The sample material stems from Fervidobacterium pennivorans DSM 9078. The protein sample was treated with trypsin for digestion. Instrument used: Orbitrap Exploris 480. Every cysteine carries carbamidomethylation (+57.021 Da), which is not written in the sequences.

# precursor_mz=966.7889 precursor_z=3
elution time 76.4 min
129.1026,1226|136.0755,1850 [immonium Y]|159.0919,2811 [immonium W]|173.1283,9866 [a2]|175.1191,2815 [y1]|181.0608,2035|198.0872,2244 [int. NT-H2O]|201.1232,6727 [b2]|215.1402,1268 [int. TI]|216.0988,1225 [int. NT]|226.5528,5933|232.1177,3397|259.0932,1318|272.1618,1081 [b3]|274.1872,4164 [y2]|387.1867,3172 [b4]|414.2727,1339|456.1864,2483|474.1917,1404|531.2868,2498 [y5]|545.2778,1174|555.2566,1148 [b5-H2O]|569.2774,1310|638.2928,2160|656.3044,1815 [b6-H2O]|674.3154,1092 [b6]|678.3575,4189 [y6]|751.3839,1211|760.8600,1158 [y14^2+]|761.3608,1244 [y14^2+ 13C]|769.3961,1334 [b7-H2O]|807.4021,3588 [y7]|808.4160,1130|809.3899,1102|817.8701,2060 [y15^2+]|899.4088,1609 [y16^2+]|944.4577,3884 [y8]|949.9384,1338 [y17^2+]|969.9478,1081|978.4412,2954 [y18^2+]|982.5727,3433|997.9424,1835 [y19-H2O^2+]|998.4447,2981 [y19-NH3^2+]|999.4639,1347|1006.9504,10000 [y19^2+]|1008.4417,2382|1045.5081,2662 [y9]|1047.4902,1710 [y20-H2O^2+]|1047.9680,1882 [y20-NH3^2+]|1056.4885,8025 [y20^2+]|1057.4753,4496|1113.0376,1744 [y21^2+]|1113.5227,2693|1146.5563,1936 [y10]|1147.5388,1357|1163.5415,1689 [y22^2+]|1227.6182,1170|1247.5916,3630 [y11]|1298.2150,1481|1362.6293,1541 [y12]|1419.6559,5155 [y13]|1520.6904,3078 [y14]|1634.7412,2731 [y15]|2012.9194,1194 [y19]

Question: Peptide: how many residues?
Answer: The peptide is 27 residues long.

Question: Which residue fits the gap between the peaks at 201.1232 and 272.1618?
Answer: The difference is 71.0386, which corresponds to alanine (A), residue mass 71.0371.

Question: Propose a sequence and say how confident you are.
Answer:
  TVADWTIVGGTYNTGDTTTHEFGAEVR (confidence 99%)

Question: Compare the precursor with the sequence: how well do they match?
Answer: -0.7 ppm, based on a calculated m/z of 966.7895.

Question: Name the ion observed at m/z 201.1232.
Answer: m/z 201.1232 = b2; the first 2 residues (TV), charge 1+.